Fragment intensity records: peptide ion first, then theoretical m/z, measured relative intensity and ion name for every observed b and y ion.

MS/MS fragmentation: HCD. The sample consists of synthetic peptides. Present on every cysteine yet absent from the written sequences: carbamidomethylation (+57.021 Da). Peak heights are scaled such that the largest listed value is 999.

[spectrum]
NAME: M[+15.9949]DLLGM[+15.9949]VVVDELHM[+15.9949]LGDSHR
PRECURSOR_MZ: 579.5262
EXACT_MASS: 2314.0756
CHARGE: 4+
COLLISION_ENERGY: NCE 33
ion at 175.119, 270 [y1]
ion at 200.109, 28 [y3 2+]
ion at 263.070, 90 [b2]
ion at 376.154, 158 [b3]
ion at 399.210, 316 [y3]
ion at 484.722, 221 [y8 2+]
ion at 489.238, 38 [b4]
ion at 514.237, 37 [y4]
ion at 541.264, 180 [y9 2+]
ion at 546.259, 344 [b5]
ion at 571.258, 262 [y5]
ion at 605.785, 184 [y10 2+]
ion at 663.299, 477 [y11 2+]
ion at 684.342, 254 [y6]
ion at 693.295, 464 [b6]
ion at 712.833, 999 [y12 2+]
ion at 762.367, 359 [y13 2+]
ion at 792.363, 307 [b7]
ion at 811.901, 154 [y14 2+]
ion at 831.378, 206 [y7]
ion at 968.437, 137 [y8]

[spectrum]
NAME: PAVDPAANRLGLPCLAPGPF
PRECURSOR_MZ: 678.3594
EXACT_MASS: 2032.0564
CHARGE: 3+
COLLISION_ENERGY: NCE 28
ion at 166.086, 56 [y1]
ion at 169.097, 245 [b2]
ion at 263.139, 837 [y2]
ion at 268.166, 146 [b3]
ion at 320.160, 248 [y3]
ion at 383.193, 411 [b4]
ion at 417.213, 999 [y4]
ion at 488.250, 61 [y5]
ion at 531.788, 35 [b11 2+]
ion at 551.282, 32 [b6]
ion at 588.330, 89 [b12 2+]
ion at 622.320, 45 [b7]
ion at 636.857, 16 [b13 2+]
ion at 706.379, 14 [y13 2+]
ion at 716.872, 192 [b14 2+]
ion at 773.414, 122 [b15 2+]
ion at 808.932, 149 [b16 2+]
ion at 857.459, 27 [b17 2+]
ion at 885.970, 35 [b18 2+]
ion at 892.464, 30 [b9]
ion at 968.509, 20 [y19 2+]
ion at 1005.548, 25 [b10]
ion at 1175.653, 166 [b12]

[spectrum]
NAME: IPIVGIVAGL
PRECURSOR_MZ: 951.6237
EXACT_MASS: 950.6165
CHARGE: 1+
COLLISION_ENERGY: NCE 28
ion at 132.102, 3 [y1]
ion at 189.123, 14 [y2]
ion at 211.144, 181 [b2]
ion at 260.160, 39 [y3]
ion at 324.228, 189 [b3]
ion at 359.229, 53 [y4]
ion at 423.297, 236 [b4]
ion at 472.313, 19 [y5]
ion at 480.318, 999 [b5]
ion at 529.334, 44 [y6]
ion at 593.402, 864 [b6]
ion at 628.403, 130 [y7]
ion at 692.471, 655 [b7]
ion at 741.487, 9 [y8]
ion at 763.508, 382 [b8]
ion at 820.529, 145 [b9]
ion at 838.540, 86 [y9]

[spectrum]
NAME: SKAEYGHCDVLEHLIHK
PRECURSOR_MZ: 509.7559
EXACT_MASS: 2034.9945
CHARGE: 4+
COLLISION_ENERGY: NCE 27
ion at 147.113, 259 [y1]
ion at 216.134, 278 [b2]
ion at 284.172, 66 [y2]
ion at 324.203, 119 [y5 2+]
ion at 387.182, 136 [b7 2+]
ion at 397.256, 64 [y3]
ion at 467.575, 127 [y11 3+]
ion at 540.937, 145 [y13 3+]
ion at 574.245, 72 [b10 2+]
ion at 583.951, 109 [y14 3+]
ion at 607.630, 999 [y15 3+]
ion at 630.637, 87 [b16 3+]
ion at 632.329, 240 [y10 2+]
ion at 647.399, 72 [y5]
ion at 700.859, 85 [y11 2+]
ion at 763.838, 59 [b13 2+]
ion at 820.380, 110 [b14 2+]
ion at 876.922, 76 [b15 2+]

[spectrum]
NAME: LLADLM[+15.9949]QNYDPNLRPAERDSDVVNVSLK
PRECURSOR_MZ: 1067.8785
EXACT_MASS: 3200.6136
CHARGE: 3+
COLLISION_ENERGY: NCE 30
ion at 147.113, 168 [y1]
ion at 227.175, 243 [b2]
ion at 260.197, 126 [y2]
ion at 298.213, 50 [b3]
ion at 347.229, 140 [y3]
ion at 413.239, 188 [b4]
ion at 446.297, 32 [y4]
ion at 526.324, 55 [b5]
ion at 616.336, 29 [y11 2+]
ion at 673.359, 29 [b6]
ion at 758.477, 54 [y7]
ion at 915.460, 43 [b8]
ion at 921.464, 42 [b16 2+]
ion at 960.536, 56 [y9]
ion at 1005.042, 999 [y18 2+]
ion at 1062.556, 94 [y19 2+]
ion at 1078.524, 42 [b9]
ion at 1144.088, 27 [y20 2+]
ion at 1193.551, 87 [b10]
ion at 1222.579, 62 [b21 2+]
ion at 1265.138, 97 [y22 2+]
ion at 1321.648, 42 [b23 2+]
ion at 1338.656, 28 [y23 2+]
ion at 1528.797, 56 [y14]

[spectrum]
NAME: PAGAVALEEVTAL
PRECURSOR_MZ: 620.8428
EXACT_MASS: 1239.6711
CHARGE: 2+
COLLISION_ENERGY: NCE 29
ion at 132.102, 999 [y1]
ion at 203.139, 504 [y2]
ion at 297.156, 153 [b4]
ion at 396.224, 236 [b5]
ion at 467.261, 413 [b6]
ion at 580.345, 234 [b7]
ion at 709.388, 454 [b8]
ion at 838.430, 592 [b9]
ion at 1038.547, 250 [b11]

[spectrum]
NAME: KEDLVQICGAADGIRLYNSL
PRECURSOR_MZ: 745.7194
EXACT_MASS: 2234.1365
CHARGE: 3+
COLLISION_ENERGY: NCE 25
ion at 132.102, 469 [y1]
ion at 219.134, 505 [y2]
ion at 333.177, 253 [y3]
ion at 413.737, 105 [b7 2+]
ion at 486.256, 209 [b4]
ion at 522.263, 107 [b9 2+]
ion at 557.782, 125 [b10 2+]
ion at 585.324, 444 [b5]
ion at 593.300, 155 [b11 2+]
ion at 609.324, 131 [y5]
ion at 705.346, 999 [y13 2+]
ion at 713.383, 427 [b6]
ion at 735.867, 242 [b14 2+]
ion at 765.425, 277 [y6]
ion at 813.917, 445 [b15 2+]
ion at 826.467, 498 [b7]
ion at 870.459, 472 [b16 2+]
ion at 935.531, 365 [y8]
ion at 951.991, 939 [b17 2+]
ion at 986.498, 165 [b8]
ion at 1009.012, 814 [b18 2+]
ion at 1043.519, 345 [b9]
ion at 1050.558, 436 [y9]
ion at 1052.528, 879 [b19 2+]
ion at 1114.556, 205 [b10]
ion at 1121.595, 326 [y10]
ion at 1249.654, 187 [y12]

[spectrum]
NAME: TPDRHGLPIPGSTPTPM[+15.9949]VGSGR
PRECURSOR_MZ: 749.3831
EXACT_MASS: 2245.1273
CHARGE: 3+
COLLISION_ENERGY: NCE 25
ion at 175.119, 23 [y1]
ion at 199.108, 29 [b2]
ion at 360.179, 135 [y7 2+]
ion at 376.194, 20 [y4]
ion at 389.204, 154 [b7 2+]
ion at 437.730, 327 [b8 2+]
ion at 459.229, 199 [y9 2+]
ion at 494.272, 554 [b9 2+]
ion at 509.753, 81 [y10 2+]
ion at 542.799, 44 [b10 2+]
ion at 571.309, 70 [b11 2+]
ion at 607.295, 24 [b5]
ion at 614.825, 69 [b12 2+]
ion at 622.298, 24 [y6]
ion at 630.306, 999 [y13 2+]
ion at 665.349, 226 [b13 2+]
ion at 713.875, 23 [b14 2+]
ion at 719.350, 169 [y7]
ion at 735.375, 86 [y15 2+]
ion at 764.399, 43 [b15 2+]
ion at 777.400, 276 [b7]
ion at 820.398, 34 [y8]
ion at 917.451, 552 [y9]
ion at 987.537, 665 [b9]
ion at 1018.499, 38 [y10]
ion at 1105.531, 45 [y11]
ion at 1162.552, 60 [y12]
ion at 1259.605, 345 [y13]
ion at 1329.691, 54 [b13]

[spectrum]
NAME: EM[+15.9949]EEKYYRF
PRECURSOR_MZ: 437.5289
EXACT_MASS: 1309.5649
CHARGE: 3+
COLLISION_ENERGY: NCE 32
ion at 166.086, 73 [y1]
ion at 277.085, 41 [b2]
ion at 322.187, 240 [y2]
ion at 324.661, 37 [y4 2+]
ion at 388.708, 148 [y5 2+]
ion at 406.128, 21 [b3]
ion at 453.229, 41 [y6 2+]
ion at 485.251, 999 [y3]
ion at 517.751, 79 [y7 2+]
ion at 573.250, 17 [b8 2+]
ion at 591.268, 52 [y8 2+]
ion at 648.314, 954 [y4]
ion at 776.409, 175 [y5]
ion at 905.452, 45 [y6]

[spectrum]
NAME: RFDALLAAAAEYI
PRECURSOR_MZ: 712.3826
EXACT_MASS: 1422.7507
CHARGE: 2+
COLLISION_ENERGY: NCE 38
ion at 132.102, 699 [y1]
ion at 295.165, 699 [y2]
ion at 394.227, 652 [b7 2+]
ion at 429.745, 627 [b8 2+]
ion at 603.325, 390 [b5]
ion at 716.409, 567 [b6]
ion at 787.446, 842 [b7]
ion at 858.483, 740 [b8]
ion at 929.520, 999 [b9]
ion at 1000.557, 511 [b10]
ion at 1129.600, 705 [b11]

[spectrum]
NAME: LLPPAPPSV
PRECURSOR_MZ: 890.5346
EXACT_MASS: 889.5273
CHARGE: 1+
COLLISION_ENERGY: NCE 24
ion at 205.118, 1 [y2]
ion at 227.175, 4 [b2]
ion at 302.171, 1 [y3]
ion at 324.228, 4 [b3]
ion at 399.224, 260 [y4]
ion at 421.281, 4 [b4]
ion at 470.261, 2 [y5]
ion at 492.318, 31 [b5]
ion at 567.314, 14 [y6]
ion at 589.371, 18 [b6]
ion at 664.366, 999 [y7]
ion at 686.424, 2 [b7]
ion at 773.456, 10 [b8]
ion at 777.451, 4 [y8]

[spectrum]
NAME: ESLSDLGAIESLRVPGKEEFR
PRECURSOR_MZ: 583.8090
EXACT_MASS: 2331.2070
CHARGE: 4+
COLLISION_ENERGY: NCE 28
ion at 175.119, 102 [y1]
ion at 217.082, 353 [b2]
ion at 322.187, 67 [y2]
ion at 431.725, 79 [y7 2+]
ion at 520.623, 179 [y13 3+]
ion at 544.302, 208 [y14 3+]
ion at 559.309, 72 [y9 2+]
ion at 563.309, 999 [y15 3+]
ion at 580.273, 49 [y4]
ion at 601.004, 459 [y16 3+]
ion at 615.851, 76 [y10 2+]
ion at 639.346, 316 [y17 3+]
ion at 659.367, 284 [y11 2+]
ion at 668.357, 532 [y18 3+]
ion at 706.051, 309 [y19 3+]
ion at 723.889, 607 [y12 2+]
ion at 773.368, 45 [b8]
ion at 784.420, 67 [b15 2+]
ion at 815.949, 149 [y14 2+]
ion at 844.460, 518 [y15 2+]
ion at 862.442, 68 [y7]
ion at 901.002, 107 [y16 2+]
ion at 958.515, 54 [y17 2+]

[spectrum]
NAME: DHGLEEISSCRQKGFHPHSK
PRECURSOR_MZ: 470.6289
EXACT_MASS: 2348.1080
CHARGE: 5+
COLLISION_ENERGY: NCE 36
ion at 147.113, 291 [y1]
ion at 186.106, 7 [y3 2+]
ion at 212.103, 7 [b4 2+]
ion at 234.145, 300 [y2]
ion at 234.632, 223 [y4 2+]
ion at 253.093, 605 [b2]
ion at 276.624, 17 [b5 2+]
ion at 303.161, 54 [y5 2+]
ion at 310.115, 656 [b3]
ion at 371.204, 130 [y3]
ion at 376.696, 13 [y6 2+]
ion at 423.199, 481 [b4]
ion at 441.204, 18 [b8 2+]
ion at 461.235, 70 [y11 3+]
ion at 468.257, 407 [y4]
ion at 469.254, 110 [y8 2+]
ion at 490.246, 241 [y12 3+]
ion at 514.244, 88 [b13 3+]
ion at 519.256, 999 [y13 3+]
ion at 533.283, 13 [y9 2+]
ion at 552.241, 442 [b5]
ion at 556.951, 144 [y14 3+]
ion at 599.965, 31 [y15 3+]
ion at 605.315, 42 [y5]
ion at 611.334, 21 [y10 2+]
ion at 681.284, 519 [b6]
ion at 691.349, 53 [y11 2+]
ion at 734.865, 88 [y12 2+]
ion at 752.384, 27 [y6]
ion at 778.381, 185 [y13 2+]
ion at 794.368, 17 [b7]
ion at 809.405, 71 [y7]

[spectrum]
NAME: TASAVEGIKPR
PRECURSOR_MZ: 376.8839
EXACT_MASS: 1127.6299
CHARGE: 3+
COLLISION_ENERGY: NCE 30
ion at 173.092, 385 [b2]
ion at 175.119, 90 [y1]
ion at 200.637, 15 [y3 2+]
ion at 257.179, 14 [y4 2+]
ion at 260.124, 22 [b3]
ion at 272.172, 271 [y2]
ion at 285.690, 145 [y5 2+]
ion at 350.211, 296 [y6 2+]
ion at 399.745, 526 [y7 2+]
ion at 430.230, 20 [b5]
ion at 435.264, 243 [y8 2+]
ion at 478.780, 626 [y9 2+]
ion at 513.351, 124 [y4]
ion at 514.298, 129 [y10 2+]
ion at 570.372, 907 [y5]
ion at 699.415, 999 [y6]
ion at 798.483, 293 [y7]
ion at 869.520, 51 [y8]